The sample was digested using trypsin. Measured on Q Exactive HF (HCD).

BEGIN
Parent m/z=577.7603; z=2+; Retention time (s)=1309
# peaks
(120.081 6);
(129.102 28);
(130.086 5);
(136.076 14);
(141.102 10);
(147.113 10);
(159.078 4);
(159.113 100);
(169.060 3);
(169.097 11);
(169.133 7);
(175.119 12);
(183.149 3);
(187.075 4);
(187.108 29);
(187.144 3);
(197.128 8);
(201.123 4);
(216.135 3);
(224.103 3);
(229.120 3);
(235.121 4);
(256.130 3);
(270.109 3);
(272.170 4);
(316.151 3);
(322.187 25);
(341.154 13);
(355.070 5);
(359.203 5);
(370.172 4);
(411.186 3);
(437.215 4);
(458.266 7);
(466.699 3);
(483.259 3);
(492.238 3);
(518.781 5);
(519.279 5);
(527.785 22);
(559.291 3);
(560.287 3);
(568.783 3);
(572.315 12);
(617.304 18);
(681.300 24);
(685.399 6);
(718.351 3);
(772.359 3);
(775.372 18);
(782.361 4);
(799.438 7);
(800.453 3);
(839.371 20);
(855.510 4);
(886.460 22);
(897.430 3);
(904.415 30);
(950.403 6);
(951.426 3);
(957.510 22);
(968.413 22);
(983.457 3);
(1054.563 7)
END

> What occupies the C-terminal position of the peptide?
R, that is, arginine.

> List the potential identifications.
SVEGTPM(ox)DFR
How sure: near certain

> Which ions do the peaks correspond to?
{"y1 +R": 175.119, "y2 +F": 322.187, "y3 +D": 437.215, "y5 +PM(ox)": 681.300, "y5++": 341.154, "y7 +GT": 839.371, "y8 +E": 968.413, "b2 +SV": 187.108, "b3 +E": 316.151, "y5-CH4SO": 617.304, "y6-CH4SO": 718.351, "y7-CH4SO": 775.372, "y7-H2O++": 411.186, "y8-CH4SO": 904.415, "y8-H2O": 950.403, "b2-H2O": 169.097, "a2": 159.113, "VE-CO internal": 201.123, "VE internal": 229.120, "GTP internal": 256.130, "immonium F": 120.081}

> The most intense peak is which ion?
At m/z 159.113: a2, corresponding to the first 2 residues (SV), charge 1+, minus CO.

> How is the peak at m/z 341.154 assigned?
m/z 341.154 is identified as y5++, representing the last 5 residues (PMDFR), charge 2+.

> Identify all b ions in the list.
b2 and b3.